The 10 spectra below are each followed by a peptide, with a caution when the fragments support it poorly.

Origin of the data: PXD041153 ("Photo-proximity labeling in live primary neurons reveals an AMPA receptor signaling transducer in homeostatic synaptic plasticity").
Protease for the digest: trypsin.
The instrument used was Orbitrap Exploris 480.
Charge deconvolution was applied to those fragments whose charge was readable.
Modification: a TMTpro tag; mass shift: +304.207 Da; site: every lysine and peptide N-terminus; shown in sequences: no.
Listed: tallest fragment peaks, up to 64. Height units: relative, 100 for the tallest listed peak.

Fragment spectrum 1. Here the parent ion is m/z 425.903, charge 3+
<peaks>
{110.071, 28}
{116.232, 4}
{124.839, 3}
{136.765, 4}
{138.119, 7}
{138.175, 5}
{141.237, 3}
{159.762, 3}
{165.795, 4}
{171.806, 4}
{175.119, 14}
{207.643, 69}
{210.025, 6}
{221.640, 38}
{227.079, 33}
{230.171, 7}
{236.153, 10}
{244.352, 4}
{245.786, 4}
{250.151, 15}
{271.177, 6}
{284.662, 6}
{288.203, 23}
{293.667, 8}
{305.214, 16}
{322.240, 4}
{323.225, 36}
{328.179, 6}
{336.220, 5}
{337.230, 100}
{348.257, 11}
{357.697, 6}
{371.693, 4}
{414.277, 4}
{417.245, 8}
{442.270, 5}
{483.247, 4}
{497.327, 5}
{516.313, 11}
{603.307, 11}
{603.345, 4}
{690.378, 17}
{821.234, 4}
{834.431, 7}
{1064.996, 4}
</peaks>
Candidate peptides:
* HGSSSVELR (prob. 99%)
Mods: only the fixed ones
Formula: C47[13C]7H91N15[15N]2O18
Calculated monoisotopic mass: 1274.6904 Da
Bond coverage: 8 of 8
Order not shown by the fragments: none
Matched peaks:
- 221.64: b(1) 2+
- 110.07: immonium H
- 288.20: y(2)
- 690.38: y(6)
- 305.21: whole tag
- 250.15: b(2) 2+
- 175.12: y(1)
- 516.31: y(4)
- 417.25: y(3)
- 293.67: b(3) 2+
- 834.43: y(8)
- 271.18: y(2)-NH3
- 328.18: b(4)-H2O 2+
- 284.66: b(3)-H2O 2+
- 442.27: b(1)
- 414.28: a(1)
- 603.35: y(5)
- 371.69: b(5)-H2O 2+

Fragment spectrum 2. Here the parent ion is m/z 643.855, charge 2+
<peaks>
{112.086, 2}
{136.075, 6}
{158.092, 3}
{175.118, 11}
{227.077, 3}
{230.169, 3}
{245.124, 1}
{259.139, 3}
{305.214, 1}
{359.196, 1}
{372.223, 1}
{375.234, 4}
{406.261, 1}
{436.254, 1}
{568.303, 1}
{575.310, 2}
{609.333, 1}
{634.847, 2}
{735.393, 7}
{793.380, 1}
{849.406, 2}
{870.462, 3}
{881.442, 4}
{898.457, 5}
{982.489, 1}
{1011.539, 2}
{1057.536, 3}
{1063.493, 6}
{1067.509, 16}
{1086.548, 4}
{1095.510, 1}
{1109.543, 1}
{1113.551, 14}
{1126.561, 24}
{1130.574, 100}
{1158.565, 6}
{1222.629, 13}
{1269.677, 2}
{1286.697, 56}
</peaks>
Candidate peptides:
* TANSGYLTR (prob. 90%)
Mods: only the fixed ones
Formula: C49[13C]7H92N14[15N]2O18
Calculated monoisotopic mass: 1285.6951 Da
Bond coverage: 6 of 8
Order not shown by the fragments: A2-S4
Matched peaks:
- 1286.70: precursor
- 175.12: y(1)
- 735.39: b(5)
- 136.08: immonium Y
- 898.46: b(6)
- 881.44: y(8)
- 259.14: y(2)-NH3
- 158.09: y(1)-NH3
- 870.46: a(6)
- 112.09: immonium R-NH3
- 1011.54: b(7)
- 634.85: precursor-H2O 2+
- 305.21: whole tag
- 372.22: y(3)-NH3
- 406.26: b(1)
- 609.33: y(5)
- 793.38: y(7)-NH3

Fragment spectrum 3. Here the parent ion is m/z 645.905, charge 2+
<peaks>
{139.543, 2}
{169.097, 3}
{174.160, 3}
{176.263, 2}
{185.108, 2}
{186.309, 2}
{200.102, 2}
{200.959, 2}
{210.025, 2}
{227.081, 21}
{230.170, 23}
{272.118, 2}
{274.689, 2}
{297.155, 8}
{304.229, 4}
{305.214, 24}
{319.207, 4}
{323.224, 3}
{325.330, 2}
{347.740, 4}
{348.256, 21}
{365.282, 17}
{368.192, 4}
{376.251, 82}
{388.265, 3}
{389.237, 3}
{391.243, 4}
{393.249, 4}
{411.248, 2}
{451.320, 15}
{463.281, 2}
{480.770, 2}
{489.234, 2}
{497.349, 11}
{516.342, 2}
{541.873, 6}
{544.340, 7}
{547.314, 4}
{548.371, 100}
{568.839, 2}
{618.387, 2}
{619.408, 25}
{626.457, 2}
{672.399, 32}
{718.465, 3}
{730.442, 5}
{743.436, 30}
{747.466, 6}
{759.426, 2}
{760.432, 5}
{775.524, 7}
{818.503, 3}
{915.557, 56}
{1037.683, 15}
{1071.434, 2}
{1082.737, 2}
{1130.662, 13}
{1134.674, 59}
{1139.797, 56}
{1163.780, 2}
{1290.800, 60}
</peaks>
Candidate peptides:
* APAQAPK (prob. 99%)
Mods: only the fixed ones
Formula: C46[13C]14H101N11[15N]4O15
Calculated monoisotopic mass: 1289.7953 Da
Bond coverage: 6 of 6
Order not shown by the fragments: none
Matched peaks:
- 548.37: y(2)
- 376.25: b(1)
- 1290.80: precursor
- 915.56: y(6)
- 672.40: b(4)
- 743.44: b(5)
- 619.41: y(3)
- 305.21: whole tag
- 348.26: a(1)
- 451.32: y(1)
- 297.16: PAQ internal
- 544.34: b(3)
- 747.47: y(4)
- 730.44: y(4)-NH3
- 368.19: PAQA internal
- 169.10: PA internal
- 818.50: y(5)
- 200.10: AQ internal
- 516.34: a(3)

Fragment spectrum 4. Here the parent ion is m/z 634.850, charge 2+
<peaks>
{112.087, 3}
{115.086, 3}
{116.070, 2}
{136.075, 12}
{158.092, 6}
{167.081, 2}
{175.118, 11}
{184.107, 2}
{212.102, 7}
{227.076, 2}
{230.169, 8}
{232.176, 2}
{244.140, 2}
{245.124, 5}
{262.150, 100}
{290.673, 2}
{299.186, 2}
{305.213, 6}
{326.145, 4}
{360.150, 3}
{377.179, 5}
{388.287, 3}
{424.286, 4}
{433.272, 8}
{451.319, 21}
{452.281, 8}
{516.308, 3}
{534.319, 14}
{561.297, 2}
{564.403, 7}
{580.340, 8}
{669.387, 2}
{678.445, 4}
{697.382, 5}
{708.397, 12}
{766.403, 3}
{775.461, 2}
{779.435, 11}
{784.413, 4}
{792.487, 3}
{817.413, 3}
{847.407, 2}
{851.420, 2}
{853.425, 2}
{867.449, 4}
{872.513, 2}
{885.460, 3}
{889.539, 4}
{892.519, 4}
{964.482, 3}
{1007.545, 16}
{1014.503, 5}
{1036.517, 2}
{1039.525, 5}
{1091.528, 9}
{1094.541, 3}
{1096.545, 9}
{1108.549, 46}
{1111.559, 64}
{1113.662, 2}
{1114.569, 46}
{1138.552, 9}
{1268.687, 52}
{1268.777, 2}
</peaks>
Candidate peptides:
* FQQAIDSR (prob. 99%)
Mods: only the fixed ones
Formula: C49[13C]7H90N14[15N]2O17
Calculated monoisotopic mass: 1267.6845 Da
Bond coverage: 7 of 7
Order not shown by the fragments: none
Matched peaks:
- 262.15: y(2)
- 1268.69: precursor
- 1007.55: b(6)
- 708.40: b(3)
- 175.12: y(1)
- 779.44: b(4)
- 452.28: b(1)
- 580.34: b(2)
- 305.21: whole tag
- 158.09: y(1)-NH3
- 245.12: y(2)-NH3
- 377.18: y(3)
- 892.52: b(5)
- 424.29: a(1)
- 817.41: y(7)
- 112.09: immonium R-NH3
- 360.15: y(3)-NH3
- 244.14: y(2)-H2O
- 561.30: y(5)

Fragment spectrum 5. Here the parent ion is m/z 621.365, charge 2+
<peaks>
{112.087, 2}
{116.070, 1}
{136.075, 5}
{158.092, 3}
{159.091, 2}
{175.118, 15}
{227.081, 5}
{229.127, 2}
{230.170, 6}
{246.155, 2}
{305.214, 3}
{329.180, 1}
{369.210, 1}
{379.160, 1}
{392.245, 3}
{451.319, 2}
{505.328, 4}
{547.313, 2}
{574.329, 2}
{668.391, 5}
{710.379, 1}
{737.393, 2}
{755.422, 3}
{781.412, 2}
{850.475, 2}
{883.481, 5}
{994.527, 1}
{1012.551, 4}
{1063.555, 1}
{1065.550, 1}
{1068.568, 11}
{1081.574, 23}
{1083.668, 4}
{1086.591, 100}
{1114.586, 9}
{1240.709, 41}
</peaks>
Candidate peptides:
* SIYSQLAR (prob. 90%)
Mods: only the fixed ones
Formula: C49[13C]7H93N13[15N]2O16
Calculated monoisotopic mass: 1240.7100 Da
Bond coverage: 7 of 7
Order not shown by the fragments: none
Matched peaks:
- 175.12: y(1)
- 668.39: b(3)
- 883.48: b(5)
- 136.08: immonium Y
- 505.33: b(2)
- 158.09: y(1)-NH3
- 755.42: b(4)
- 392.25: b(1)
- 305.21: whole tag
- 229.13: y(2)-NH3
- 112.09: immonium R-NH3
- 850.48: y(7)
- 574.33: y(5)
- 737.39: y(6)
- 246.16: y(2)

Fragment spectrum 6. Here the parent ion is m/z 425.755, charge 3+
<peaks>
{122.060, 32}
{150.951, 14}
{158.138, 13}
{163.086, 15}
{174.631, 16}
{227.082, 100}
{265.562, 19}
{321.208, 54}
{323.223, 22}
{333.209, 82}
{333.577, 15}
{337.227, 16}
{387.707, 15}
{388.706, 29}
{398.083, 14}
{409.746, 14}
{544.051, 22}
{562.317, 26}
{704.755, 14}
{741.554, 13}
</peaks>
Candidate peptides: unassigned

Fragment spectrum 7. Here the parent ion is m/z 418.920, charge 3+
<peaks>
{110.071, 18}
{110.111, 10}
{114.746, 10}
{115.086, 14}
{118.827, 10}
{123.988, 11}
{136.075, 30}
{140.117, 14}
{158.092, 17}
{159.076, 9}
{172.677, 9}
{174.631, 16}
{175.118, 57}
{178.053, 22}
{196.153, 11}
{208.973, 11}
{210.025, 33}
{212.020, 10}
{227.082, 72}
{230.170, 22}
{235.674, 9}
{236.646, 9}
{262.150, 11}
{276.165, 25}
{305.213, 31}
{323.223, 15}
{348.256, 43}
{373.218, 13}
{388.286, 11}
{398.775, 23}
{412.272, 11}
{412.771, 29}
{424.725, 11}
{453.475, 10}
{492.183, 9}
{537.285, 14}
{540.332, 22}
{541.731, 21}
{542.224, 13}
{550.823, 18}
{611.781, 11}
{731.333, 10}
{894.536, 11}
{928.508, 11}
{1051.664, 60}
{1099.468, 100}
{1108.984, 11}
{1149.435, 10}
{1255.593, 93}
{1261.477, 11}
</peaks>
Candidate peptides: unknown

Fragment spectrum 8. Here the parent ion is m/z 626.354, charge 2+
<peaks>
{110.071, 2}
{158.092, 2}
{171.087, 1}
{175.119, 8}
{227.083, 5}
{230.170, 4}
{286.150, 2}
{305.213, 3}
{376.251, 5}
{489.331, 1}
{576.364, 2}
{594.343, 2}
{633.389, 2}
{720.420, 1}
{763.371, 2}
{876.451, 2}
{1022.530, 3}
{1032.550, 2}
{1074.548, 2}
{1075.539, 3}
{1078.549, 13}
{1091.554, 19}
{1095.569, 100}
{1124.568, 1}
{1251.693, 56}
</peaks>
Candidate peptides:
* ALSGSTQQR (prob. 90%)
Mods: only the fixed ones
Formula: C45[13C]7H91N15[15N]2O18
Calculated monoisotopic mass: 1250.6904 Da
Bond coverage: 6 of 8
Order not shown by the fragments: T6-Q8
Matched peaks:
- 1251.69: precursor
- 175.12: y(1)
- 376.25: b(1)
- 305.21: whole tag
- 763.37: y(7)
- 876.45: y(8)
- 286.15: y(2)-NH3
- 158.09: y(1)-NH3
- 576.36: b(3)
- 633.39: b(4)
- 720.42: b(5)
- 489.33: b(2)

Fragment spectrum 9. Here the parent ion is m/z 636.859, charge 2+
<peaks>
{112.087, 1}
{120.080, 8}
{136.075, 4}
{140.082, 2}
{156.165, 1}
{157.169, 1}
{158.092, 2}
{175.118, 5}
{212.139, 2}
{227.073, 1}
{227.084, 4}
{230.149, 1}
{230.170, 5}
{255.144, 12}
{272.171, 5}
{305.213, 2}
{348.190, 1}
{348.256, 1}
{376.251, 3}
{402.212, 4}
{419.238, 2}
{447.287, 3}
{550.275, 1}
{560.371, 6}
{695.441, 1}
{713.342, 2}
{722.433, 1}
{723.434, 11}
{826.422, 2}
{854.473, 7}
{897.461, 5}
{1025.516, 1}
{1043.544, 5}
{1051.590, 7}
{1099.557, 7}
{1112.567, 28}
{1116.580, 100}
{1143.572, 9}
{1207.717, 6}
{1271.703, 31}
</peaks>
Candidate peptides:
* AALYMFPR (prob. 98%)
Mods: only the fixed ones
Formula: C54[13C]7H94N12[15N]2O13S
Calculated monoisotopic mass: 1271.7021 Da
Bond coverage: 7 of 7
Order not shown by the fragments: none
Matched peaks:
- 255.14: y(2)-NH3
- 723.43: b(4)
- 120.08: immonium F
- 854.47: b(5)
- 560.37: b(3)
- 175.12: y(1)
- 897.46: y(7)
- 272.17: y(2)
- 136.08: immonium Y
- 402.21: y(3)-NH3
- 376.25: b(1)
- 447.29: b(2)
- 305.21: whole tag
- 158.09: y(1)-NH3
- 419.24: y(3)
- 713.34: y(5)
- 826.42: y(6)
- 112.09: immonium R-NH3
- 695.44: a(4)
- 348.26: a(1)
- 550.28: y(4)
- 348.19: ALY internal

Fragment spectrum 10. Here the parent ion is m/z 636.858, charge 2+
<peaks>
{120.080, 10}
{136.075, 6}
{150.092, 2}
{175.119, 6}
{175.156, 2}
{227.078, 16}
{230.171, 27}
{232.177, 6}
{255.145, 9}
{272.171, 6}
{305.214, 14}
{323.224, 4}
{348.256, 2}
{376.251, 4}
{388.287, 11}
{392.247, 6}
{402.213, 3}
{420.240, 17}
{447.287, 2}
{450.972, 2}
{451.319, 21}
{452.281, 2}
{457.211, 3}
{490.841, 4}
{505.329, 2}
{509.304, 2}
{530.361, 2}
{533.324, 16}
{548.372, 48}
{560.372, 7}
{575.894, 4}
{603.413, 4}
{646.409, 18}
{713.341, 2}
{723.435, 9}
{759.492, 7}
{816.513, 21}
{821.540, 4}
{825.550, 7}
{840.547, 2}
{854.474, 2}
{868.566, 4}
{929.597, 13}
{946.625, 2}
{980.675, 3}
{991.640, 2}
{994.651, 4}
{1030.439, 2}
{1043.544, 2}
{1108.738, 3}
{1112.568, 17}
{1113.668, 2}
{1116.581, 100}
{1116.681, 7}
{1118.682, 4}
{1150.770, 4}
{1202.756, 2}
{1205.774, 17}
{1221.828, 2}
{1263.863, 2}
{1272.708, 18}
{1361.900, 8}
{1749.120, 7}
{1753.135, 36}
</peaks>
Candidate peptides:
* AALYMFPR (prob. 90%)
Mods: only the fixed ones
Formula: C54[13C]7H94N12[15N]2O13S
Calculated monoisotopic mass: 1271.7021 Da
Bond coverage: 7 of 7
Order not shown by the fragments: none
Matched peaks:
- 1272.71: precursor
- 305.21: whole tag
- 120.08: immonium F
- 255.15: y(2)-NH3
- 723.44: b(4)
- 560.37: b(3)
- 175.12: y(1)
- 136.08: immonium Y
- 272.17: y(2)
- 376.25: b(1)
- 402.21: y(3)-NH3
- 348.26: a(1)
- 854.47: b(5)
- 713.34: y(5)
- 447.29: b(2)